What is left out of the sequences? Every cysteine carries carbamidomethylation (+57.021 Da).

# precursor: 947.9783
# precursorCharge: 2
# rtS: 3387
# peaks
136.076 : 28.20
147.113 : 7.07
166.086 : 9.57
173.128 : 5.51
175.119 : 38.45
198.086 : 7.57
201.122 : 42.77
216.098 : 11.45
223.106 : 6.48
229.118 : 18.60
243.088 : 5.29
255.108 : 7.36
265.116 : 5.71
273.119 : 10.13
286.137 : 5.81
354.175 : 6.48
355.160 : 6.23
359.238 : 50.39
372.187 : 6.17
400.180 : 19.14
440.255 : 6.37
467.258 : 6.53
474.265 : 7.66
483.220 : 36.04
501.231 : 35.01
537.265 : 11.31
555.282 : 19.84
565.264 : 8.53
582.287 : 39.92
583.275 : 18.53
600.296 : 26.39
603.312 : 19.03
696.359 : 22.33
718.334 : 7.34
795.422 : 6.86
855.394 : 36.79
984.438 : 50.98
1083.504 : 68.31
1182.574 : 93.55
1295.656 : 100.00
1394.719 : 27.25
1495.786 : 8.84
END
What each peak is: {"y1": 175.12, "y3": 359.24, "y4": 474.27, "y5": 603.31, "y6": 718.33, "y7": 855.39, "y8": 984.44, "y9": 1083.50, "y10": 1182.57, "y11": 1295.66, "y12": 1394.72, "y13": 1495.79, "b2": 229.12, "b3": 286.14, "b4": 400.18, "b5": 501.23, "b6": 600.30, "b5-H2O": 483.22, "b6-H2O": 582.29, "b6-NH3": 583.28, "b7-NH3": 696.36, "b8-NH3": 795.42, "a2": 201.12, "a4": 372.19, "NT-H2O internal": 198.09, "NT internal": 216.10, "GNT-H2O internal": 255.11, "GNT internal": 273.12}
Putative peptide: DLGNTVIVVEHDEDAIR
How sure: 0.99
Mods: none
Chemical formula: C80H131N23O30
Calculated monoisotopic mass: 1893.9432 Da
Mass error: -0.6 ppm
Matched intensity: 86%
Cleavages seen: 14 of 16
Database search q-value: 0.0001
Protein match: UvrABC system protein A (uvrA, Q8X5U9)
Residues: 536-552
Neutral mass: 1893.942 Da
Residues the ladder does not order: D1-L2, A15-I16

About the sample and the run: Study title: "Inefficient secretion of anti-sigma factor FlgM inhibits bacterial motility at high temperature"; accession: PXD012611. The sample was prepared from Escherichia coli. The sample: run type: fraction series; material: cells; pool: peptides of all growth temperatures (37°C and 42°C); extract: high pH reversed-phase peptide fraction. The sample was digested using trypsin. MS/MS acquired on Q Exactive.